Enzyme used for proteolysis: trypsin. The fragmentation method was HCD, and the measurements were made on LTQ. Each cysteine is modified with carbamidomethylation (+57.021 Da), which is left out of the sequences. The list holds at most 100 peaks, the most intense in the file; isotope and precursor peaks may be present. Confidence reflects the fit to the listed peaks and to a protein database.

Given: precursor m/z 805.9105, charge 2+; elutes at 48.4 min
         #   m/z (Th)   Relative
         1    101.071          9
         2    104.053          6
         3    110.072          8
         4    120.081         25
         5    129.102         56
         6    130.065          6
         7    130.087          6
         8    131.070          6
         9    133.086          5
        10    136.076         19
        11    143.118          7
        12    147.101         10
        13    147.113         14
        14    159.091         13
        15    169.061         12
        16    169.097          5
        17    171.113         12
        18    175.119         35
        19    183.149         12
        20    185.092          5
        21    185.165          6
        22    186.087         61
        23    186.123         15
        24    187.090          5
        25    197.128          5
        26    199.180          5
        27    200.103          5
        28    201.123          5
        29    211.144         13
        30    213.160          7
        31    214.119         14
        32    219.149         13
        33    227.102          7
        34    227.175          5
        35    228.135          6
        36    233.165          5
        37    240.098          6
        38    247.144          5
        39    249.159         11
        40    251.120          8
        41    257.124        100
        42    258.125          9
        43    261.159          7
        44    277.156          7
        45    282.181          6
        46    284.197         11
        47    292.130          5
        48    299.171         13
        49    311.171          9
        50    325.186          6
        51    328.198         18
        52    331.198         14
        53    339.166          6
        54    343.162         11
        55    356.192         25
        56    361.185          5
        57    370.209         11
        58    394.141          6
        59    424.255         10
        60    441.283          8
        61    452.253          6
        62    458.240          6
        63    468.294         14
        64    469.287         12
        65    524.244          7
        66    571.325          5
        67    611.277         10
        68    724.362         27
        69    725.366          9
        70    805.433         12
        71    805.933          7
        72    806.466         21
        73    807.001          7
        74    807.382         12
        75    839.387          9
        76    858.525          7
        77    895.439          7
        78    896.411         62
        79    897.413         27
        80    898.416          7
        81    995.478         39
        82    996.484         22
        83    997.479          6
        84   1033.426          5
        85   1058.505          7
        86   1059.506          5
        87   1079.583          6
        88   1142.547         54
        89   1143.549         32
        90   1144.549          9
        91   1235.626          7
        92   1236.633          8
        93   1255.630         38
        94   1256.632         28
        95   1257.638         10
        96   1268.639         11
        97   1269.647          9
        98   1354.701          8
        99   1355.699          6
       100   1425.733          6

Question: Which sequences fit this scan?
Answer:
#1 GQAVLFVGDLSYADR [0.99]

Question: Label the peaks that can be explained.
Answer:
101.07,imm(Q)
120.08,imm(F)
136.08,imm(Y)
143.12,AV-CO internal
169.06,b2-NH3
171.11,AV internal
175.12,y1
185.17,VL-CO internal
186.09,b2
187.09,b2 13C
200.10,QA internal
201.12,LS internal
213.16,VL internal
219.15,FV-CO internal
233.17,LF-CO internal
240.10,b3-NH3
247.14,FV internal
257.12,b3
258.13,b3 13C
261.16,LF internal
284.20,AVL internal
299.17,QAV internal
328.20,a4
339.17,b4-NH3
356.19,b4
361.19,y3
452.25,b5-NH3
524.24,y4
611.28,y5
724.36,y6
725.37,y6 13C
839.39,y7
896.41,y8
897.41,y8 13C
898.42,y8 13C2
995.48,y9
996.48,y9 13C
997.48,y9 13C2
1142.55,y10
1143.55,y10 13C
1144.55,y10 13C2
1255.63,y11
1256.63,y11 13C
1257.64,y11 13C2
1354.70,y12
1355.70,y12 13C
1425.73,y13

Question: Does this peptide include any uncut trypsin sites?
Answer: Zero missed sites.

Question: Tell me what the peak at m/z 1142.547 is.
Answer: That peak, m/z 1142.547, is y10: the last 10 residues (FVGDLSYADR), charge 1+.